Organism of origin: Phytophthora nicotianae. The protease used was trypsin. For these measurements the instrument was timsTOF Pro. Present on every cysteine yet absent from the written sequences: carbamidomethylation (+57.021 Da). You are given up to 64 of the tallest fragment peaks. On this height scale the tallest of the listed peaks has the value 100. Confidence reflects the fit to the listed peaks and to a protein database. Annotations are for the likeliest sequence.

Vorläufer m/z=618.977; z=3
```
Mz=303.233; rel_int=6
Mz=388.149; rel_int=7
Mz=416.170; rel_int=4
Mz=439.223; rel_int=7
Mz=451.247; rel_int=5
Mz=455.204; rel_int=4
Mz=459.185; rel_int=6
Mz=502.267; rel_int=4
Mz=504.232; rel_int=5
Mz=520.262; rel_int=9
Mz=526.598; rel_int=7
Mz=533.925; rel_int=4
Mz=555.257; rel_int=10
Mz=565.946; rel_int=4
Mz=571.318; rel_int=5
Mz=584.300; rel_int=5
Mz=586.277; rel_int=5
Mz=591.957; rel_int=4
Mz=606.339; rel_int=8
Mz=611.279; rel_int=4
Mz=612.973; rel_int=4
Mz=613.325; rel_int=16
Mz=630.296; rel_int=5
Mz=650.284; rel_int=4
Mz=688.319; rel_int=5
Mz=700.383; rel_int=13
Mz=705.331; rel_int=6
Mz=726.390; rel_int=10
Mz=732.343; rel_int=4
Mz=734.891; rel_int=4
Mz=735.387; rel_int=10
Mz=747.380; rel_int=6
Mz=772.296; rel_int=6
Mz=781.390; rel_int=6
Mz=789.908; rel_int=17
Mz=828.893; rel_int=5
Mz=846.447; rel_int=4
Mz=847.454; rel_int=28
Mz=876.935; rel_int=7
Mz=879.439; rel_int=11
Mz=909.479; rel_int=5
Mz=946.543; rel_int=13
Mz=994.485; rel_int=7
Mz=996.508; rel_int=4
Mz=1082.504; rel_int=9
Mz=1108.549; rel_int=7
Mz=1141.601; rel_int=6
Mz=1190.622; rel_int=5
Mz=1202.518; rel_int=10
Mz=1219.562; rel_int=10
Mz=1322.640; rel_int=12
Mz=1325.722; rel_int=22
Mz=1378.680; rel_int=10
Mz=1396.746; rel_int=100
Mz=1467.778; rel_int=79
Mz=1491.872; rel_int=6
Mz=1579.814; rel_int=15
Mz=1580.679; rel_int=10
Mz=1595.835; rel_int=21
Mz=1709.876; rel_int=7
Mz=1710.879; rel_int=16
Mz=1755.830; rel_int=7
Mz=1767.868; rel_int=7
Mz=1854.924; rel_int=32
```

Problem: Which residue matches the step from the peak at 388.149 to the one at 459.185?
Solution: That is a gap of 71.036, so it matches alanine (A) (residue mass 71.037).

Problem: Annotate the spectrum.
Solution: 520.262 y4, 847.454 y7 +TLL, 946.543 y8 +V, 606.339 y11++ +AGH, 1325.722 y12 +N, 1396.746 y13 +A, 1467.778 y14 +A, 1595.835 y15 +Q, 1710.879 y16 +D, 1767.868 y17 +G, 388.149 b4, 459.185 b5 +A, 455.204 b10++, 555.257 b12++ +VT, 789.908 y15-NH3++, 612.973 precursor-H2O+++, 1854.924 precursor

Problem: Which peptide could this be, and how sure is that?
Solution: SGDQAANAGHVTLLNQMK [confident]